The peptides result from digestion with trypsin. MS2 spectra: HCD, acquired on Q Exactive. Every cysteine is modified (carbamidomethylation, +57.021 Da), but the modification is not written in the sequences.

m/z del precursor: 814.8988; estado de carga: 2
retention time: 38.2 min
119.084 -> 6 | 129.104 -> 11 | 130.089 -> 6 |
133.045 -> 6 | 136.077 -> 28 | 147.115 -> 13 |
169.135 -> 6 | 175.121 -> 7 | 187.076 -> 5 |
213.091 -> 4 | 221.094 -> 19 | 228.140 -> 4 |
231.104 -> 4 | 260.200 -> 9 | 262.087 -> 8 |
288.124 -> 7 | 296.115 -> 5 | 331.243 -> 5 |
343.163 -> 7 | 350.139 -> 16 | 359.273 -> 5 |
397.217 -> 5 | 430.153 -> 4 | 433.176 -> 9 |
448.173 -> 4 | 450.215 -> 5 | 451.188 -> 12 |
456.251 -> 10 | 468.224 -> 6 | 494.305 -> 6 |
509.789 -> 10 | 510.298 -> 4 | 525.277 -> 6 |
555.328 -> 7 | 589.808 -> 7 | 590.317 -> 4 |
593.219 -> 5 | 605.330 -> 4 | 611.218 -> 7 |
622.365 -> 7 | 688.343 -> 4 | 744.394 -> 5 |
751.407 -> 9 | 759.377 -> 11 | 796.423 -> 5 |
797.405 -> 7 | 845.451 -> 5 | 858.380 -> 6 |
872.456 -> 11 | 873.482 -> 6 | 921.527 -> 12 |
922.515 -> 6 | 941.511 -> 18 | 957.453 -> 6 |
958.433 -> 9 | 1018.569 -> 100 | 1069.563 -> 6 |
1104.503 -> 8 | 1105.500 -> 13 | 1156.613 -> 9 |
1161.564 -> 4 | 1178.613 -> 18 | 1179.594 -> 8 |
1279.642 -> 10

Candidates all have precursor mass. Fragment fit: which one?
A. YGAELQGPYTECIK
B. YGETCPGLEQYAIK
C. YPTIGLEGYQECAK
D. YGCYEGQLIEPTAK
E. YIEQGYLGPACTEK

Best fit: B
Looking at matched b and y ions, we get 3 for A, 13 for B, 1 for C, 2 for D and 1 for E.

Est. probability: 99%
Annotation: 129.104 (y1-H2O); 130.089 (y1-NH3); 133.045 (imm. C(cam)); 136.077 (imm. Y); 147.115 (y1); 221.094 (b2); 260.200 (y2); 262.087 (int(TC)); 288.124 (int(GET)); 331.243 (y3); 350.139 (b3); 433.176 (b4-H2O); 451.188 (b4); 494.305 (y4); 509.789 (y9++); 525.277 (int(PGLEQ)); 589.808 (y10++); 605.330 (y5-NH3); 611.218 (b5); 622.365 (y5); 688.343 (int(PGLEQY)); 751.407 (y6); 1018.569 (y9); 1161.564 (y10-NH3); 1178.613 (y10); 1279.642 (y11)